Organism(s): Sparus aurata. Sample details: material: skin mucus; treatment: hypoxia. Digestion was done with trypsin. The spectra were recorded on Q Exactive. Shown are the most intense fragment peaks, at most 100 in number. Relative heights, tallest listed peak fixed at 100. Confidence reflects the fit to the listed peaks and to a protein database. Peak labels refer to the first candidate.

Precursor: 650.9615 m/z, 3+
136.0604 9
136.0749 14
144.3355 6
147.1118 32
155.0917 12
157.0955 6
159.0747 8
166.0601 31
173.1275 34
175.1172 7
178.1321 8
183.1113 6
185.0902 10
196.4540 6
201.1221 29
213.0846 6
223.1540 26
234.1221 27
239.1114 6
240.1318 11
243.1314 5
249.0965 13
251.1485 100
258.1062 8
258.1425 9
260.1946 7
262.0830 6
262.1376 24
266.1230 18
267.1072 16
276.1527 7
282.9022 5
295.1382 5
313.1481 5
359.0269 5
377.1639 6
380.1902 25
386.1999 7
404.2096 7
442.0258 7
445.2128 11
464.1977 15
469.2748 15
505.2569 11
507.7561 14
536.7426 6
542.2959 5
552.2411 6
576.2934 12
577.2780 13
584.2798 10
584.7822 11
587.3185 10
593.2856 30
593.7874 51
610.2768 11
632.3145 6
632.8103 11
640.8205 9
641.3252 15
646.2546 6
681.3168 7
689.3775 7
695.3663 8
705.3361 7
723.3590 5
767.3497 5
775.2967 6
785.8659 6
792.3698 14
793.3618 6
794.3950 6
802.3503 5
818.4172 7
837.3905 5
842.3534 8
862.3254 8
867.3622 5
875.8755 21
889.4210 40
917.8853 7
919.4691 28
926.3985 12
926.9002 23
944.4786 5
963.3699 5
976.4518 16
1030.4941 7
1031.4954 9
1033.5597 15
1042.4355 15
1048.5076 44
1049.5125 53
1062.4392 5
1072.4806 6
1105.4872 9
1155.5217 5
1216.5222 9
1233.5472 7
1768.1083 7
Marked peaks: 889.4210 is y8, 173.1275 is a2, 147.1118 is y1, 201.1221 is b2, 262.1376 is y2, 926.9002 is y17^2+i, 875.8755 is y16^2, 976.4518 is y9, 464.1977 is y4, 792.3698 is y7, 577.2780 is y5, 926.3985 is y17^2, 240.1318 is b3-H2O, 445.2128 is y8^2, 258.1425 is b3, 1105.4872 is y10, 1216.5222 is y11-NH3, 705.3361 is y6, 1233.5472 is y11, 917.8853 is y17-NH3^2, 386.1999 is KQE internal, 377.1639 is y3, 183.1113 is b2-H2O, 1062.4392 is b10, 295.1382 is PSQ-H2O internal, 867.3622 is y16-NH3^2, 313.1481 is PSQ internal, 767.3497 is y14^2
Proposed sequence: VTGC(cam)DGKQESPSQLSDDK
Match confidence: very strong
Other candidates: nothing close
Mods: carbamidomethylation on C4; Monoisotopic mass: 1949.8636 Da; Error: -0.5 ppm; Intensity explained: 29%; Bonds covered: 15 of 17; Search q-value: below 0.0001; Source protein: Inositol polyphosphate-5-phosphatase F (INPP5F, A0A671Y1V9); Position in protein: 937-954; Observed mass: 1949.863 Da
Apparently also in the isolation window: LHETEIATQEK [z=2] - 251.1485 is b2, 276.1527 is y2, 380.1902 is b3, 404.2096 is y3, 505.2569 is y4, 576.2934 is y5, 610.2768 is b5, 689.3775 is y6, 723.3590 is b6, 794.3950 is b7, 818.4172 is y7, 919.4691 is y8, 1048.5076 is y9